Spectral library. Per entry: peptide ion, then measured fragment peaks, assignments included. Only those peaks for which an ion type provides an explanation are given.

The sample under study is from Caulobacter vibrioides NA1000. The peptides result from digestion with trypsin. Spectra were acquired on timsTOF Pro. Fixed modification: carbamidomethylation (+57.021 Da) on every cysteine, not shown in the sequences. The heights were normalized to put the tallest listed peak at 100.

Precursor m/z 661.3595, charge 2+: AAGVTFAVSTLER
287.135[12] [y2-NH3]
329.182[21] [internal-AGVT]
518.289[10] [y4]
529.273[14] [b6-H2O]
553.307[15] [y10-NH3^2]
605.325[94] [y5]
618.328[42] [b7]
652.847[24] [precursor-NH3^2]
704.391[92] [y6]
717.387[74] [b8]
775.429[100] [y7]
922.502[84] [y8]
1023.541[99] [y9]
1321.708[60] [precursor]
Estimated confidence: 99%